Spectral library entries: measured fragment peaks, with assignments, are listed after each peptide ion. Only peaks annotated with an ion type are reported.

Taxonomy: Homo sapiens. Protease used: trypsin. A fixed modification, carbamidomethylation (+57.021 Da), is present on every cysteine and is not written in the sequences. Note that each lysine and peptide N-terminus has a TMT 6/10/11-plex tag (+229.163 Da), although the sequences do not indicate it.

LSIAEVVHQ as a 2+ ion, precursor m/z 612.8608
- 110.071  100.0% (H immonium)
- 147.076  9.5% (y1)
- 230.171  9.3% (intact tag)
- 237.135  7.1% (VH internal)
- 266.127  6.2% (y2-H2O)
- 284.136  24.9% (y2)
- 300.157  4.9% (AEV internal)
- 343.258  5.3% (b1)
- 543.375  8.4% (b3)
- 743.451  75.3% (b5)
- 842.521  35.3% (b6)
- 941.583  8.6% (b7)
Match probability: 99%

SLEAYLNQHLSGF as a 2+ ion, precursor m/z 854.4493
- 101.071  9.0% (Q immonium)
- 110.072  100.0% (H immonium)
- 136.076  14.2% (Y immonium)
- 223.156  8.6% (HL-CO internal)
- 230.170  12.2% (intact tag)
- 243.110  2.5% (NQ internal)
- 251.150  14.1% (HL internal)
- 266.125  2.7% (QH internal)
- 317.202  4.1% (b1)
- 430.288  3.8% (b2)
- 559.328  16.3% (b3)
- 560.281  2.9% (y5)
- 630.367  37.6% (b4)
- 765.432  8.5% (a5)
- 793.429  60.4% (b5)
- 906.513  30.1% (b6)
- 1020.556  24.9% (b7)
- 1120.618  4.1% (a8)
- 1148.615  25.6% (b8)
Match probability: 99%